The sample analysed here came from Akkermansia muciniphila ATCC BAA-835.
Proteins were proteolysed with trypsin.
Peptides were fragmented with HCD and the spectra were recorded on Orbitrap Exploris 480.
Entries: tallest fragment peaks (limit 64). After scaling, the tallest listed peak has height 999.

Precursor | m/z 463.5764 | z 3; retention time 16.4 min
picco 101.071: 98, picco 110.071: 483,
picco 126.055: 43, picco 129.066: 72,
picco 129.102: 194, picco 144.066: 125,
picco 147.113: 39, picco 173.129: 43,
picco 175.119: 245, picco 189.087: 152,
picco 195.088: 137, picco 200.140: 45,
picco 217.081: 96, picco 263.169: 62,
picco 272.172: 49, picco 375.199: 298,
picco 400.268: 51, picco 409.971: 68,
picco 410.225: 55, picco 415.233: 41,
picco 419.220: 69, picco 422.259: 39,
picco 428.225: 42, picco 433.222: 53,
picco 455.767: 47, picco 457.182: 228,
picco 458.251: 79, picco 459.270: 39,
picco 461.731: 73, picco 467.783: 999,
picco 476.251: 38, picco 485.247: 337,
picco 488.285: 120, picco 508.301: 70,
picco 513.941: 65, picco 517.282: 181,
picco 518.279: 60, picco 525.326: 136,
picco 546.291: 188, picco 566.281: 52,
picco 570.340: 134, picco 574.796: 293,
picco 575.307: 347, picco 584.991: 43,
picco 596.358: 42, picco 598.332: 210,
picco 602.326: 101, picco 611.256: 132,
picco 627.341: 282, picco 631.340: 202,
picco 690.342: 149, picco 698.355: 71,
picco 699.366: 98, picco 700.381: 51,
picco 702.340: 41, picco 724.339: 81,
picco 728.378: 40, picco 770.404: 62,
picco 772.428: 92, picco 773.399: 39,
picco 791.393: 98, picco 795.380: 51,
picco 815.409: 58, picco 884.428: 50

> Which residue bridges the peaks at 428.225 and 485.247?
Taking the difference yields 57.022, in agreement with glycine (G), residue mass 57.021.

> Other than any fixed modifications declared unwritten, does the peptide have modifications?
No modifications to list.

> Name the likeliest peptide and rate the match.
RAAEGLTDSIAER, near certain

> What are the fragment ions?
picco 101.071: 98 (n/a), picco 110.071: 483 (n/a),
picco 126.055: 43 (n/a), picco 129.066: 72 (n/a),
picco 129.102: 194 (n/a), picco 144.066: 125 (n/a),
picco 147.113: 39 (n/a), picco 173.129: 43 (n/a),
picco 175.119: 245 (y1), picco 189.087: 152 (n/a),
picco 195.088: 137 (n/a), picco 200.140: 45 (n/a),
picco 217.081: 96 (n/a), picco 263.169: 62 (n/a),
picco 272.172: 49 (n/a), picco 375.199: 298 (y3),
picco 400.268: 51 (n/a), picco 409.971: 68 (n/a),
picco 410.225: 55 (n/a), picco 415.233: 41 (n/a),
picco 419.220: 69 (n/a), picco 422.259: 39 (n/a),
picco 428.225: 42 (b4), picco 433.222: 53 (n/a),
picco 455.767: 47 (n/a), picco 457.182: 228 (n/a),
picco 458.251: 79 (n/a), picco 459.270: 39 (n/a),
picco 461.731: 73 (n/a), picco 467.783: 999 (n/a),
picco 476.251: 38 (n/a), picco 485.247: 337 (b5),
picco 488.285: 120 (y4), picco 508.301: 70 (n/a),
picco 513.941: 65 (n/a), picco 517.282: 181 (n/a),
picco 518.279: 60 (n/a), picco 525.326: 136 (n/a),
picco 546.291: 188 (n/a), picco 566.281: 52 (n/a),
picco 570.340: 134 (a6), picco 574.796: 293 (n/a),
picco 575.307: 347 (n/a), picco 584.991: 43 (n/a),
picco 596.358: 42 (n/a), picco 598.332: 210 (b6),
picco 602.326: 101 (n/a), picco 611.256: 132 (n/a),
picco 627.341: 282 (n/a), picco 631.340: 202 (n/a),
picco 690.342: 149 (y6), picco 698.355: 71 (n/a),
picco 699.366: 98 (n/a), picco 700.381: 51 (n/a),
picco 702.340: 41 (n/a), picco 724.339: 81 (n/a),
picco 728.378: 40 (n/a), picco 770.404: 62 (n/a),
picco 772.428: 92 (n/a), picco 773.399: 39 (n/a),
picco 791.393: 98 (y7), picco 795.380: 51 (n/a),
picco 815.409: 58 (n/a), picco 884.428: 50 (n/a)
Apparently also in the isolation window: HGFDPGLAAPPRR, 3+, precursor 464.25. Ions: 195.09 = b2, 457.18 = b4, 525.33 = y4, 611.26 = b6, 724.34 = b7, 795.38 = b8